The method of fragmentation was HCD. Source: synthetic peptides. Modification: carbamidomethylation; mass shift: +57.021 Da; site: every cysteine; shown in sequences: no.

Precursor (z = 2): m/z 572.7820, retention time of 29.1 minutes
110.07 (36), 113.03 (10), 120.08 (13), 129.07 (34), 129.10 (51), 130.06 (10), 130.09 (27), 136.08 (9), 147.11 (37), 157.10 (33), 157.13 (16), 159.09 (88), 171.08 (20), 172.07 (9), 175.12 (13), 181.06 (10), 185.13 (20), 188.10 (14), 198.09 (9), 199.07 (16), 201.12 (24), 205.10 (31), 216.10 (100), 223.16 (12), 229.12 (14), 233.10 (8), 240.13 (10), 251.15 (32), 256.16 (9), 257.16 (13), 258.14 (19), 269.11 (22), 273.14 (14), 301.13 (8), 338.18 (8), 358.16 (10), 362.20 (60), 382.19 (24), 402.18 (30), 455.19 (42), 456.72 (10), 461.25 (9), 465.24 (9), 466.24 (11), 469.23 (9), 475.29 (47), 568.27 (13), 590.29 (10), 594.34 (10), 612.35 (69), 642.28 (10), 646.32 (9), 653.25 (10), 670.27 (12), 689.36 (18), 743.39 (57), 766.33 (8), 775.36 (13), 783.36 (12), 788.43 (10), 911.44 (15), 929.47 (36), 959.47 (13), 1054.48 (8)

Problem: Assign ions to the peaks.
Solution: imm. H (110.07) | y1-H2O (129.10) | y1-NH3 (130.09) | y1 (147.11) | imm. W (159.09) | a2 (188.10) | b2-H2O (198.09) | b2-NH3 (199.07) | internal-LS (201.12) | b2 (216.10) | internal-HL-CO (223.16) | internal-HL (251.15) | y2-H2O (257.16) | y2-NH3 (258.14) | internal-MH (269.11) | internal-NW-CO (273.14) | internal-NW (301.13) | internal-HLS (338.18) | y3 (362.20) | internal-MHL (382.19) | b3 (402.18) | internal-WMH (455.19) | y7-NH3++ (456.72) | y7++ (465.24) | internal-HLSQ (466.24) | internal-MHLS (469.23) | y4 (475.29) | internal-WMHL (568.27) | y5-H2O (594.34) | y5 (612.35) | a5 (642.28) | b5-NH3 (653.25) | b5 (670.27) | y6 (743.39) | b6-NH3 (766.33) | b6 (783.36) | y7 (929.47)

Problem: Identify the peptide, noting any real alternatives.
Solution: TNWMHLSQK [confident, 99%]
Likely interfering peptide: DLEVVEGSAAR, 2+, precursor 573.29. Ions: y1 (175.12) | b2 (229.12) | b3 (358.16) | y5 (461.25) | y6 (590.29) | y7 (689.36) | y8 (788.43)